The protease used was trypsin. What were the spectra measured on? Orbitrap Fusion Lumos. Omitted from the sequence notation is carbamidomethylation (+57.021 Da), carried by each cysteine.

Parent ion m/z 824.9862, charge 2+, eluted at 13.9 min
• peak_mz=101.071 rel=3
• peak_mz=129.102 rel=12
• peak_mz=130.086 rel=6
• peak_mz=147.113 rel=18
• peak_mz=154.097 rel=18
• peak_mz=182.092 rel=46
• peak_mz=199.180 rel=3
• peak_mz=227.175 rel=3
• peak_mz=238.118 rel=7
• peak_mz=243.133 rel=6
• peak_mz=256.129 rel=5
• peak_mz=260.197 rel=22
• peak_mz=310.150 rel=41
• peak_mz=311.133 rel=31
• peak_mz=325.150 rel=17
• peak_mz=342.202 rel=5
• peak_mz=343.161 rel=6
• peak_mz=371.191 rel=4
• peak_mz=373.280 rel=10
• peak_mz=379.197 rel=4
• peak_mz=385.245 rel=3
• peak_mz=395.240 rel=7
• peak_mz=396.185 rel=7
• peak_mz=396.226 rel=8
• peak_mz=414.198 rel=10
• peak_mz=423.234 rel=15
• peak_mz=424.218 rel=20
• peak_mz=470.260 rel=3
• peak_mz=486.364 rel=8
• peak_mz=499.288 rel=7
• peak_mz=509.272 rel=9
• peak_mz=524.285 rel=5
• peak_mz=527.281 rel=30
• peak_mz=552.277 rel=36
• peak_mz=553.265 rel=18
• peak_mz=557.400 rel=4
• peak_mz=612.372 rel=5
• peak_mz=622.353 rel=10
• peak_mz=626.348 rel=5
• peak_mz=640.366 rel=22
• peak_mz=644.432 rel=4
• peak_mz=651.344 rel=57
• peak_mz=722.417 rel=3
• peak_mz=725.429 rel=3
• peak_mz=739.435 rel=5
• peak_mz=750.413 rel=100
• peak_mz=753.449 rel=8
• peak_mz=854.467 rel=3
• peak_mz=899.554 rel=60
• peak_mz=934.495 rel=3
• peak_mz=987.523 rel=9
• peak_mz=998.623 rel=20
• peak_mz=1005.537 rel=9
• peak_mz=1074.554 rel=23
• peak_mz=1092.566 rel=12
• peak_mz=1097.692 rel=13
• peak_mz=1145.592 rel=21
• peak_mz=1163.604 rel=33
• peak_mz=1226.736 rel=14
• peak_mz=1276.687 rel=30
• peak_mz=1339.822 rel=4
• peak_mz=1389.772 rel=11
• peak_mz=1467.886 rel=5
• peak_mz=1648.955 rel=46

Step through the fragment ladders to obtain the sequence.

The neutral mass is 1647.958 Da for the 2+ precursor at m/z 824.9862.

y series read C-terminus first; origin at water plus a proton (19.018):
y1 147.113: +128.095 = K
y2 260.197: +113.084 = L/I
y3 373.280: +113.083 = L/I
y4 486.364: +113.084 = L/I
y5 557.400: +71.036 = A
y6 644.432: +87.032 = S
y? 899.554: +255.122 = an unresolved gap
y? 998.623: +99.069 = V
y? 1097.692: +99.069 = V
Final y -> MH+: 551.27 = an unresolved gap

Take a proton (1.007) as the start and read the b series from the N-terminus:
b? 311.133: +310.126 = a gap that could be F + Y
b? 424.218: +113.085 = L/I
b? 552.277: +128.059 = Q
b? 651.344: +99.067 = V
b? 750.413: +99.069 = V
b? 934.495: +184.082 = a gap that could be P + S
b? 1005.537: +71.042 = A
b? 1092.566: +87.029 = S
b? 1163.604: +71.038 = A
b? 1276.687: +113.083 = L/I
b? 1389.772: +113.085 = L/I
Last b ion to whole peptide (MH+, less water): 241.18 = a gap that could be K + L/I

Reading, N- to C-terminus: [310.126]LQVV[184.082]ASALLLK (unresolved stretches are given as masses). L stands for leucine or isoleucine, which have the same mass.

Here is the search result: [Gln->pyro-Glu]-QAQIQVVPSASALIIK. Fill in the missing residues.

[Gln->pyro-Glu]-QAQ weighs 310.128, for the gap of 310.126.
PS weighs 184.085, for the gap of 184.082.
Calculated mass 1647.956 Da; observed 1647.958 Da.

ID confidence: 99%
Marked peaks: b(7) 750.41, y(9) 899.55, b(6) 651.34, prec 1648.96, b(5) 552.28, b(12) 1163.60, b(3) 311.13, b(13) 1276.69, int(PSASAL) 527.28, b(11)-H2O 1074.55, y(2) 260.20, b(12)-H2O 1145.59, b(4) 424.22, y(10) 998.62, y(1) 147.11, y(11) 1097.69, b(11) 1092.57, y(1)-H2O 129.10, b(14) 1389.77, y(3) 373.28, int(PSASA) 414.20, b(10)-H2O 987.52, b(10) 1005.54, a(4) 396.23, y(4) 486.36, int(PSA-H2O) 238.12, y(1)-NH3 130.09, int(PSAS) 343.16, int(PSA) 256.13, a(5) 524.29, y(6) 644.43, y(5) 557.40, int(LI-CO) 199.18, b(9) 934.50, int(SALI) 385.25, a(7) 722.42, int(LI) 227.18, Imm-Q 101.07, y(14)-NH3(2+) 725.43